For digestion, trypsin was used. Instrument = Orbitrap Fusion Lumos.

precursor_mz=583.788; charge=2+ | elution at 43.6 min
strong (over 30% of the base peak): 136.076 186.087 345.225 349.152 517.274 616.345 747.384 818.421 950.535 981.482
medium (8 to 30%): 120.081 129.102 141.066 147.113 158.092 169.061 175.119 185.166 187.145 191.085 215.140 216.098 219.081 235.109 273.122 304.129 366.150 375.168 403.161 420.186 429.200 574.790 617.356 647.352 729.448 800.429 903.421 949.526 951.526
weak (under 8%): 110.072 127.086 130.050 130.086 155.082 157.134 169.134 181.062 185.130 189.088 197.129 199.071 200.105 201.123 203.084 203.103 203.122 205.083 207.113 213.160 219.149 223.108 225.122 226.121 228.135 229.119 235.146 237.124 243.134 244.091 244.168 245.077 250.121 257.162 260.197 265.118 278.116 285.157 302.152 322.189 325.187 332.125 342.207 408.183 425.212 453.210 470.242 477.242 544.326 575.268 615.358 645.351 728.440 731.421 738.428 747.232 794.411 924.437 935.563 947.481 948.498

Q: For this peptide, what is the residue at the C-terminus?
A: Arginine [R].

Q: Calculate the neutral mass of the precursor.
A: 1165.561 Da, from (m/z − 1.00728) × 2.

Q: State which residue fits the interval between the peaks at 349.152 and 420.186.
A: The residue mass of alanine (A) is 71.037, which matches the gap of 71.034.

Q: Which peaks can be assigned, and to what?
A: 175.119 [y1], 345.225 [y3], 517.274 [y5], 616.345 [y6], 747.384 [y7], 818.421 [y8], 981.482 [y9], 186.087 [b2], 349.152 [b3], 420.186 [b4], 257.162 [y2-NH3], 169.061 [b2-NH3], 332.125 [b3-NH3], 403.161 [b4-NH3], 158.092 [a2], 575.268 [p-NH3^2], 203.084 [internal-AM], 207.113 [internal-YA-CO], 235.109 [internal-YA], 244.091 [internal-GDA], 250.121 [internal-NY-CO], 278.116 [internal-NY], 302.152 [internal-AMV], 366.150 [internal-YAM], 136.076 [imm(Y)]

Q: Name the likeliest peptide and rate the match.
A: ANYAMVGDAVR 99%

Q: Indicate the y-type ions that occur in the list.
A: y1, y3, y5, y6, y7, y8 and y9.